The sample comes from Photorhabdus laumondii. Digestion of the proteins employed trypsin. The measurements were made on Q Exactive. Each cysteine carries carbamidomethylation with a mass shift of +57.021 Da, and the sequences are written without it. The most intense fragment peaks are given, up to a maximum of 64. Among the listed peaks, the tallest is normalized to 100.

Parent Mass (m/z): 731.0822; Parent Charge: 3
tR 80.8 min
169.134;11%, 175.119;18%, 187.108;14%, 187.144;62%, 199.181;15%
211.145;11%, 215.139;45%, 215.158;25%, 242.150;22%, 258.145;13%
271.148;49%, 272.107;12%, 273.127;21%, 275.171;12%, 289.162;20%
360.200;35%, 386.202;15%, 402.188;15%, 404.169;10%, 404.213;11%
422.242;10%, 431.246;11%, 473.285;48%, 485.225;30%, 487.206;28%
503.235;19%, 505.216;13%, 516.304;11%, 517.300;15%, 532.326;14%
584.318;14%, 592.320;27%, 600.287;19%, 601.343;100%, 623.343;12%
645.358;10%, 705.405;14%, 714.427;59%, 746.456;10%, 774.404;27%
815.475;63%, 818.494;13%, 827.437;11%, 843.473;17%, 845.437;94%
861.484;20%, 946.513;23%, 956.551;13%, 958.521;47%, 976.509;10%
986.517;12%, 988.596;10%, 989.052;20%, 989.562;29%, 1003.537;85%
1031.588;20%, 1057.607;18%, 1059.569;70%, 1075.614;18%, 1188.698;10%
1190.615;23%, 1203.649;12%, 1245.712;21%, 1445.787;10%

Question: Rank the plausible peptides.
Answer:
#1 LTPLIHALESIGMTIQLANR, 0.99

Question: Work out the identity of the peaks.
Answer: {"y5": 601.343, "y9": 1003.537, "y7": 815.475, "a2": 187.144, "y6": 714.427, "y2-H2O": 271.148, "y4": 473.285, "b2": 215.139, "y3": 360.200, "y18++ 13C": 989.562, "y8": 946.513, "internal-IQ": 242.150, "b12": 1245.712, "y2": 289.162, "y18++": 989.052, "y1": 175.119, "b10": 1075.614, "b10-H2O": 1057.607, "internal-PLIHA": 532.326, "y5-NH3": 584.318, "internal-SIG": 258.145, "y9-NH3": 986.517, "y11": 1203.649, "internal-PL": 211.145, "y15++": 827.437, "b7": 746.456, "y13": 1445.787, "b11": 1188.698}

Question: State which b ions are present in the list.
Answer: b2, b7, b10, b11 and b12.

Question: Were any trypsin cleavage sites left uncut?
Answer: No site was missed.